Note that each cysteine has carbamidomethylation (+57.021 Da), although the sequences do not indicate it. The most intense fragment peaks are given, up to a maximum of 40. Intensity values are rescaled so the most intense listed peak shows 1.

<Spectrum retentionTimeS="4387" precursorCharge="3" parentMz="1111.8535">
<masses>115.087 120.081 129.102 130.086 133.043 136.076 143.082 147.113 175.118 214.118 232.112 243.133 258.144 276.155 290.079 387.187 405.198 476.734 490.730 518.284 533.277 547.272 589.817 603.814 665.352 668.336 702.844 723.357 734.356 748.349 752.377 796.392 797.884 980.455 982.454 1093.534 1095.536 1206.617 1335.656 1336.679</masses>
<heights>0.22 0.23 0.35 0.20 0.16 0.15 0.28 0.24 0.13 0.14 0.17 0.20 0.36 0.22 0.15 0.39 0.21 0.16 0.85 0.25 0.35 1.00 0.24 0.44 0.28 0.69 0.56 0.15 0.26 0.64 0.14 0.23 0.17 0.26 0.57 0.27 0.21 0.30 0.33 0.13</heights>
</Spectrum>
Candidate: AAATDHRQELIECVANSDEQLGEMFLEEK
Certainty: very high
Lower-ranked matches: none in contention
PTMs: only the fixed ones; Precursor error: +2.9 ppm; Share of listed intensity explained: 81%; Cleavages seen: 17 of 28; Protein match: Elongation factor G, mitochondrial (GFM1, Q96RP9)
Peak identities: y1 at 147.113, y2 at 276.155, y3 at 405.198, y4 at 518.284, y5 at 665.352, y6 at 796.392, y8 at 982.454, y9 at 1095.536, b2 at 143.082, b3 at 214.118, b7 at 723.357, b9 at 980.455, b9 2+ at 490.730, b10 at 1093.534, b10 2+ at 547.272, b11 at 1206.617, b11 2+ at 603.814, b12 at 1335.656, b12 2+ at 668.336, b13 2+ at 748.349, b14 2+ at 797.884, y1-H2O at 129.102, y1-NH3 at 130.086, y2-H2O at 258.144, y3-H2O at 387.187, a2 at 115.087, internal EL at 243.133, internal EC at 290.079, Imm-F at 120.081, Imm-C(cam) at 133.043

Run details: Organism(s): Homo sapiens. Sample conditions: strain: SW480; material: colon carcinoma cells; treatment: KP1537; extract: cytoplasmic fraction; method: shotgun LC-MS/MS, Q Exactive. Proteins were cut into peptides with trypsin. The experiment used HCD for fragmentation.